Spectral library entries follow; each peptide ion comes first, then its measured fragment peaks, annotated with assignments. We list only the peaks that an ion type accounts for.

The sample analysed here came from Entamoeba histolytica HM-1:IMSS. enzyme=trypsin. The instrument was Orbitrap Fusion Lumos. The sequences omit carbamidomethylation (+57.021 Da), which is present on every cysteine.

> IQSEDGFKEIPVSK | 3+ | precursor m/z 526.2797
[216.1342,21%] = y2-H2O
[225.1233,18%] = b2-NH3
[234.1450,98%] = y2
[242.1498,24%] = b2
[333.2135,12%] = y3
[430.2666,83%] = y4
[502.7928,18%] = y9²⁺
[503.2942,19%] = y9²⁺ M+1
[543.3498,14%] = y5
[560.3058,21%] = y10²⁺
[668.3411,100%] = y12²⁺
[672.3391,11%] = b12²⁺
[672.3929,16%] = y6
[723.3676,20%] = y13-H2O²⁺
[723.8618,49%] = y13-NH3²⁺
[732.3742,16%] = y13²⁺
[800.4869,17%] = y7
[888.4014,11%] = b8-NH3
[1004.5778,11%] = y9
[1017.4556,19%] = b9-NH3
[1119.6036,15%] = y10
Assignment confidence: confident

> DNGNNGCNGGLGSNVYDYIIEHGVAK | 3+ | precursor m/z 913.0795
[200.1392,7%] = y2-H2O
[202.0825,14%] = a2
[212.0666,10%] = b2-H2O
[213.0509,7%] = b2-NH3
[218.1500,24%] = y2
[229.0930,14%] = internal NN
[230.0773,31%] = b2
[259.1040,13%] = a3
[269.0880,13%] = b3-H2O
[279.0983,9%] = internal YD
[286.1149,7%] = internal NGN
[287.0986,15%] = b3
[358.1723,8%] = internal GSNV
[374.2401,30%] = y4
[383.1324,7%] = b4-H2O
[401.1420,11%] = b4
[498.1582,9%] = b5-NH3
[511.2988,51%] = y5
[515.1819,7%] = b5
[515.2914,10%] = y9²⁺
[555.1792,18%] = b6-NH3
[572.2027,7%] = b6
[622.3295,6%] = y6-H2O
[640.3414,45%] = y6
[654.3354,19%] = y11²⁺
[753.4249,75%] = y7
[832.9172,17%] = y15²⁺
[866.5099,38%] = y8
[889.4653,6%] = y16²⁺
[889.9591,9%] = y16²⁺ M+1
[943.2891,10%] = b10-NH3
[946.4797,13%] = y18²⁺
[946.9823,17%] = y18²⁺ M+1
[1003.5025,8%] = y19²⁺
[1004.0044,12%] = y19²⁺ M+1
[1029.5732,48%] = y9
[1056.3796,7%] = b11-NH3
[1112.0245,8%] = y21²⁺
[1144.6002,60%] = y10
[1307.6624,100%] = y11
[1406.7317,20%] = y12
[1520.7720,13%] = y13
[1607.8052,9%] = y14
[1664.8280,24%] = y15
Assignment confidence: confident

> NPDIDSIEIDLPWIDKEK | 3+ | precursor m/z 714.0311
[159.0917,10%] = Imm-W
[173.1283,6%] = internal SI-CO
[184.1079,6%] = a2
[195.0763,14%] = b2-NH3
[201.1234,27%] = internal SI
[212.1028,18%] = b2
[213.0870,9%] = internal PD
[215.1390,10%] = internal IE-CO
[229.1183,20%] = internal DI
[243.1339,11%] = internal IE
[256.1445,8%] = internal PW-CO
[284.1395,18%] = internal PW
[327.1306,7%] = b3
[340.1495,8%] = internal EID-H2O
[358.1586,6%] = internal EID
[404.2500,12%] = y3
[440.2138,7%] = b4
[441.1963,9%] = internal PDID
[445.1931,6%] = internal DSIE
[458.2507,45%] = y7²⁺
[512.2502,12%] = internal DLPW
[519.2769,17%] = y4
[555.2396,6%] = b5
[624.2600,6%] = b6-H2O
[632.3604,21%] = y5
[640.3431,9%] = internal PWIDK
[642.2736,10%] = b6
[737.3432,8%] = b7-H2O
[755.3578,7%] = b7
[769.3873,9%] = internal PWIDKE
[818.4401,23%] = y6
[850.9382,7%] = y14²⁺
[884.3972,18%] = b8
[915.4921,100%] = y7
[1028.5748,14%] = y8
[1112.5082,11%] = b10
[1143.6028,23%] = y9
[1256.6886,10%] = y10
[1385.7290,10%] = y11
Assignment confidence: probable

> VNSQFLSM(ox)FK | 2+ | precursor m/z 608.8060
[129.1022,50%] = y1-H2O
[130.0861,27%] = y1-NH3
[147.1127,42%] = y1
[186.1238,23%] = a2
[197.0920,43%] = b2-NH3
[214.1186,96%] = b2
[283.1400,16%] = b3-H2O
[284.1241,10%] = b3-NH3
[294.1811,32%] = y2
[301.1507,38%] = b3
[330.1423,13%] = internal NSQ
[363.1652,14%] = internal SQF
[377.2181,13%] = y3-CH4SO
[412.1824,13%] = b4-NH3
[441.2160,27%] = y3
[449.7302,11%] = y7-H2O²⁺
[464.2508,40%] = y4-CH4SO
[528.2483,91%] = y4
[577.3348,35%] = y5-CH4SO
[641.3323,62%] = y5
[724.4019,74%] = y6-CH4SO
[788.4002,100%] = y6
[852.4586,17%] = y7-CH4SO
[899.4321,22%] = y7-NH3
[916.4587,17%] = y7
[939.4927,77%] = y8-CH4SO
[1003.4907,60%] = y8
[1053.5325,20%] = y9-CH4SO
[1117.5303,15%] = y9
Assignment confidence: confident